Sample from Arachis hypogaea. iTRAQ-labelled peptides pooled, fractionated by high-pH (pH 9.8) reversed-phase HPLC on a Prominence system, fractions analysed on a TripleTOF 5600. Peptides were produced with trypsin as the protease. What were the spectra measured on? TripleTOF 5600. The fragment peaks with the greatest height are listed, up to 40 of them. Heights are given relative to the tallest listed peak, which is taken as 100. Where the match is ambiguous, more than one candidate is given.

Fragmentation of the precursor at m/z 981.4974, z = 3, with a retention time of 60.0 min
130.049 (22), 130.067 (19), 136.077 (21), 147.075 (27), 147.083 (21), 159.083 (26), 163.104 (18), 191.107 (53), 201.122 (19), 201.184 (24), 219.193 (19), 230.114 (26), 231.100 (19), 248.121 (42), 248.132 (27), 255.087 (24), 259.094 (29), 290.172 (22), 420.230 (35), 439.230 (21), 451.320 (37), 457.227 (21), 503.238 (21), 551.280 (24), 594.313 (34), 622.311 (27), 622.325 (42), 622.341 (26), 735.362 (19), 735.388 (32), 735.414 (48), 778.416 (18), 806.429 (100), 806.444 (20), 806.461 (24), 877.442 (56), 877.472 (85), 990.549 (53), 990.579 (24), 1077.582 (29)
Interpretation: (+304.21)-DMALAALSETGSSSASLANLVQSWTQ
Assignment confidence: 0.90
Mods: an iTRAQ 8-plex tag on the N-terminus
Chemical formula: C118[13C]7H204N33[15N]O45S
Precursor error: +2.0 ppm
Explained intensity: 39%
Bonds covered: 10 of 25
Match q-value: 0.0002
Protein: Glycosyltransferase (DS421_19g635310, A0A6B9V2A3)
Protein positions: 452-477
Observed mass: 2941.470 Da
Interpreted peaks:
m/z 130.049: y1-NH3
m/z 147.075: y1
m/z 230.114: y2-H2O
m/z 231.100: y2-NH3
m/z 248.121: y2
m/z 420.230: b1
m/z 551.280: b2
m/z 594.313: a3
m/z 622.311: b3
m/z 735.414: b4
m/z 806.444: b5
m/z 877.472: b6
m/z 990.549: b7
m/z 1077.582: b8